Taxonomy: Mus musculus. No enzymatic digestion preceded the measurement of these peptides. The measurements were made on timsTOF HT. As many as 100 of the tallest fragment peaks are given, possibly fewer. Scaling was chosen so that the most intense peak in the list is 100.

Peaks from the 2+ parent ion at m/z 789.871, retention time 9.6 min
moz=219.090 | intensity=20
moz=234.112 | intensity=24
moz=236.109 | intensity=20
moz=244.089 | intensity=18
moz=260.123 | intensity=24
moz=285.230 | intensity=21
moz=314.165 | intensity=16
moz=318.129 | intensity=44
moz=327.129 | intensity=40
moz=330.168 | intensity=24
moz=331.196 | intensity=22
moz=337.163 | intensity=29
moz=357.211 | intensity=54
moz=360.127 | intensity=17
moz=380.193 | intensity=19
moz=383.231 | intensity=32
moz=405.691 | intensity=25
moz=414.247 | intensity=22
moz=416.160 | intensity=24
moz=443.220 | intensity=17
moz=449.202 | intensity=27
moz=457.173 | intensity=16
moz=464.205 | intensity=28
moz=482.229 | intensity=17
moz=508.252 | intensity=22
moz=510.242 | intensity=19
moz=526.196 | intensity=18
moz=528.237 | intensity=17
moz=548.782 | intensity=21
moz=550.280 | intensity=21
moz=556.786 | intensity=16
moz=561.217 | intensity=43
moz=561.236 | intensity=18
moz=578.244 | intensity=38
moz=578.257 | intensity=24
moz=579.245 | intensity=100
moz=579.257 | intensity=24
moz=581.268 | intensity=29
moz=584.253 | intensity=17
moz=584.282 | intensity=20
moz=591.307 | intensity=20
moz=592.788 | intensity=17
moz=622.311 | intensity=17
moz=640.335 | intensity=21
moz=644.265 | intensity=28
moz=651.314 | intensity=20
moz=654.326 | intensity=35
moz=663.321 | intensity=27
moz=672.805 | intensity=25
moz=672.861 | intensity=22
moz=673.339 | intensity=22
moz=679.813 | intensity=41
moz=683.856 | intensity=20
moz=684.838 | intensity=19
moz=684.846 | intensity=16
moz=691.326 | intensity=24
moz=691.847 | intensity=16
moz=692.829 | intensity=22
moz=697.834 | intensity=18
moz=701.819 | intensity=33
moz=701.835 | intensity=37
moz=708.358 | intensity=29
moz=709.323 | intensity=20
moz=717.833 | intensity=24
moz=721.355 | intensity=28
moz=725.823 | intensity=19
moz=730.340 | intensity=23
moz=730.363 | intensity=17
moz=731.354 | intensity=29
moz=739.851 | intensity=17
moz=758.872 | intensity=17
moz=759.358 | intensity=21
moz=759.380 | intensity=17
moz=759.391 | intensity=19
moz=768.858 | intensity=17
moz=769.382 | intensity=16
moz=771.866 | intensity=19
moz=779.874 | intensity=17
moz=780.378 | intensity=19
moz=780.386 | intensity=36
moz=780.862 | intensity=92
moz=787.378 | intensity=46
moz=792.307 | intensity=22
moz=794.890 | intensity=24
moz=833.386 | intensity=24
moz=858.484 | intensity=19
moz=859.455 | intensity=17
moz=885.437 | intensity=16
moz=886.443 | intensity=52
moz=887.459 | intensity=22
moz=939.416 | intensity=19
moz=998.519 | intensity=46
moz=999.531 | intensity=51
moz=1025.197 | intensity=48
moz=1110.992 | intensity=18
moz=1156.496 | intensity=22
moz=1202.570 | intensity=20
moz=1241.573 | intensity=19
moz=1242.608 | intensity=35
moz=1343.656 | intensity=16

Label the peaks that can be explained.
260.123: y3-H2O
357.211: b3
405.691: y8++
578.257: b11-H2O++
622.311: b6-H2O
640.335: b6
651.314: b12++
692.829: b13-H2O++
701.835: b13++
725.823: y14++
730.340: b14++
769.382: b7
780.862: parent-H2O++
939.416: y9
1156.496: b11-NH3

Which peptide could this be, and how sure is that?
* KLDGPEEAECTKTGT [probable, 95%]

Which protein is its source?
Beta-2-glycoprotein 1 (Apoh, Q01339), residues 239 to 253; the same sequence is also encoded elsewhere (other genes: 1).

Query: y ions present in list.
y8, y9 and y14.

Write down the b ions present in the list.
b3, b6, b7, b12, b13 and b14.

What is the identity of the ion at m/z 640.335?
The peak at m/z 640.335 is the ion b6, which here means the first 6 residues (KLDGPE), charge 1+.